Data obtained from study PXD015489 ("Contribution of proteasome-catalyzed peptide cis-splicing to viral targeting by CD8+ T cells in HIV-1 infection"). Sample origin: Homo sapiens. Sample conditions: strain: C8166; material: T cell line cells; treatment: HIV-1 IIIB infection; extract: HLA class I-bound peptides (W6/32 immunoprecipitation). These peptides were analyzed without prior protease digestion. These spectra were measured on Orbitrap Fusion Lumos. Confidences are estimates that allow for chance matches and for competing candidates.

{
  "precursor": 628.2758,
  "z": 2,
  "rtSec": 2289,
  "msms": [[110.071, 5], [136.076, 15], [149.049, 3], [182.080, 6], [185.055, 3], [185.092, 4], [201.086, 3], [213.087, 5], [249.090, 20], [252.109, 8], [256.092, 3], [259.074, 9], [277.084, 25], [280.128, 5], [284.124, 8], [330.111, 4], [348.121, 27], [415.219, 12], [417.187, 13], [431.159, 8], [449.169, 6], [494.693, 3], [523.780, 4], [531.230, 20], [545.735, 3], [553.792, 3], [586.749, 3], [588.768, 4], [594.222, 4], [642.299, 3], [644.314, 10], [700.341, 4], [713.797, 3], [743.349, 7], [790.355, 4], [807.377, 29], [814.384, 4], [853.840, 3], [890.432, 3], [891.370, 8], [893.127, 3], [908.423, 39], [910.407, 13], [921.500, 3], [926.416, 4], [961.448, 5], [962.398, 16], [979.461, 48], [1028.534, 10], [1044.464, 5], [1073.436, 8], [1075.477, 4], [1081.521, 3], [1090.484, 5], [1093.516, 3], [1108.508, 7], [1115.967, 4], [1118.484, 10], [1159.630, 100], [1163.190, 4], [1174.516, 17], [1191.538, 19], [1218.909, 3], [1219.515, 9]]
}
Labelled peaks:
  110.071 immonium H
  136.076 immonium Y
  201.086 int(EA)
  213.087 b2-CH4SO
  249.090 a2
  252.109 int(NH)
  259.074 b2-H2O
  277.084 b2
  280.128 y2
  284.124 b3-CH4SO
  330.111 b3-H2O
  348.121 b3
  417.187 y3
  431.159 b4-H2O
  449.169 b4
  531.230 y4
  545.735 b9++
  594.222 b5-H2O
  644.314 y5
  790.355 y6-NH3
  807.377 y6
  908.423 y7
  961.448 y8-H2O
  979.461 y8
  1073.436 b9-NH3
  1108.508 y9
Proposed sequence: M[+15.9949]EATYINHNF
Estimated confidence: very high, 99%
Alternatives: nothing close
Elemental formula: C55H78N14O18S
Error: +2.5 ppm
Matched intensity: 51%
Backbone bonds with an ion: 9 of 9
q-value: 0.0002
Source protein: Eukaryotic translation initiation factor 3 subunit D (EIF3D, O15371)